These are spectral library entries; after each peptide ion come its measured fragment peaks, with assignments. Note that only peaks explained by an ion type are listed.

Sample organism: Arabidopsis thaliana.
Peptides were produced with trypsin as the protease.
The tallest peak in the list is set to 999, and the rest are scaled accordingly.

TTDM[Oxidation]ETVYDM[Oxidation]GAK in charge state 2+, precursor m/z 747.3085
-----
175.108; 302 "a2",
263.070; 309 "internal-DM[Oxidation]",
275.174; 312 "y3",
277.085; 196 "internal-M[Oxidation]E",
318.130; 234 "b3",
358.212; 216 "y4-CH4SO",
631.261; 260 "b6-CH4SO",
636.300; 335 "y6-CH4SO",
677.236; 319 "b6-H2O",
700.297; 999 "y6",
715.319; 329 "precursor-CH4SO²⁺",
799.370; 659 "y7",
900.414; 800 "y8",
1029.463; 495 "y9"
-----
Chance of being right: 0.99

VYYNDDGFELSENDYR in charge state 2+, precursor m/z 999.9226
-----
175.119; 162 "y1",
235.144; 696 "a2",
263.139; 465 "b2",
278.113; 140 "internal-YN",
299.138; 148 "internal-YY-CO",
327.135; 66 "internal-YY",
338.183; 668 "y2",
345.102; 49 "internal-NDD",
393.140; 154 "internal-YND",
426.203; 83 "b3",
441.175; 62 "internal-YYN",
453.208; 87 "y3",
508.170; 135 "internal-YNDD",
567.249; 150 "y4",
696.299; 255 "y5",
753.277; 80 "b6-NH3",
766.293; 52 "y6-NH3",
770.301; 56 "b6",
783.325; 999 "y6",
860.340; 57 "y14-NH3²⁺",
896.412; 681 "y7",
1007.440; 124 "y8-H2O",
1025.450; 755 "y8",
1172.523; 345 "y9",
1229.543; 977 "y10",
1344.568; 560 "y11",
1459.592; 659 "y12",
1556.614; 187 "y13-NH3",
1573.636; 810 "y13",
1736.715; 541 "y14"
-----
Chance of being right: 0.99

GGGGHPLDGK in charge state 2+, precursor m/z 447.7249
-----
147.113; 125 "y1",
186.124; 137 "y2-H2O",
187.107; 25 "y2-NH3",
204.135; 659 "y2",
229.094; 34 "b4",
235.121; 30 "internal-HP",
252.109; 66 "internal-GGH",
309.131; 37 "internal-GGGH",
319.161; 260 "y3",
326.171; 182 "internal-PLD",
338.157; 703 "a5",
366.153; 765 "b5",
383.192; 39 "internal-PLDG",
390.705; 54 "y8²⁺",
419.214; 34 "y9²⁺",
432.246; 103 "y4",
463.212; 51 "b6",
511.289; 164 "y5-H2O",
529.298; 999 "y5",
663.321; 45 "a8",
691.317; 554 "b8",
748.336; 66 "b9"
-----
Chance of being right: 0.99

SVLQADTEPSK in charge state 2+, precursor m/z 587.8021
-----
147.113; 123 "y1",
159.113; 635 "a2",
187.108; 558 "b2",
217.083; 113 "internal-DT",
242.150; 310 "internal-LQ",
270.109; 250 "internal-ADT-H2O",
288.120; 428 "internal-ADT",
300.189; 109 "b3",
331.198; 740 "y3",
561.283; 180 "y5",
676.313; 291 "y6",
747.346; 999 "y7",
858.384; 420 "y8-NH3",
875.412; 387 "y8",
988.497; 668 "y9"
-----
Chance of being right: 0.99